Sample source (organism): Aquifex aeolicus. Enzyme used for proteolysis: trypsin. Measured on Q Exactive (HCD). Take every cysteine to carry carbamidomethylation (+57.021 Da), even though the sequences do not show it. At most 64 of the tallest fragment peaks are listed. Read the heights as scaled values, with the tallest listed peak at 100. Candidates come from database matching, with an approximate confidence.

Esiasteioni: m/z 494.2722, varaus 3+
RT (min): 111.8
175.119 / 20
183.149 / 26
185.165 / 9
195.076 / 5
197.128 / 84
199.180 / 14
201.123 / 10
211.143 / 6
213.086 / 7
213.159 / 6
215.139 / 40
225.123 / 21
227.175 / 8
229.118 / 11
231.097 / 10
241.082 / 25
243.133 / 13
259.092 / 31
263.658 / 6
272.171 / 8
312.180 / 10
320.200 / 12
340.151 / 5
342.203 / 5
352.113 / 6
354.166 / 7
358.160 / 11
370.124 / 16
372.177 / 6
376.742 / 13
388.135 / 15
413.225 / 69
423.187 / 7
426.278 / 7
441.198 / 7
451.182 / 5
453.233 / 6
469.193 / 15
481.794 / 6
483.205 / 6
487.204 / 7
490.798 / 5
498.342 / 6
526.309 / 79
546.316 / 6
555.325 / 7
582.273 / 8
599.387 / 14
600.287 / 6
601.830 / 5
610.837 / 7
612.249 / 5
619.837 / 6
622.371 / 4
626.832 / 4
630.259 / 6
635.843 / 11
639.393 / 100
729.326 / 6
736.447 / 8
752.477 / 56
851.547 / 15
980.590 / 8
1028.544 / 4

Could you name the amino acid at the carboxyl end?
It is arginine (R).

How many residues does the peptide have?
12 residues in total.

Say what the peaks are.
y1 +R = 175.119; y2 +H = 312.180; y3 +T = 413.225; y4 +I = 526.309; y4^2 = 263.658; y5 +L = 639.393; y5^2 = 320.200; y6 +I = 752.477; y6^2 = 376.742; y7 +V = 851.547; y7^2 = 426.278; y8 +E = 980.590; y8^2 = 490.798; y9^2 +E = 555.325; y10^2 +E = 619.837; b2 +EL = 243.133; b3 +E = 372.177; b5 +EE = 630.259; b6 +V = 729.326; y5-NH3 = 622.371; y8-H2O^2 = 481.794; y9-H2O^2 = 546.316; y10-H2O^2 = 610.837; b2-H2O = 225.123; b3-H2O = 354.166; b4-H2O = 483.205; b5-H2O = 612.249; a2 = 215.139; int VI-CO = 185.165; int IL-CO = 199.180; int EV-CO = 201.123; int VI = 213.159; int IL = 227.175; int EV = 229.118; int EE-CO = 231.097; int EE-H2O = 241.082; int EE = 259.092; int EEV-H2O = 340.151; int EVI = 342.203; int EEV = 358.160; int EEE-H2O = 370.124; int EEE = 388.135; int EEEV = 487.204

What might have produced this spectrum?
ELEEEVILITHR (prob. 0.99)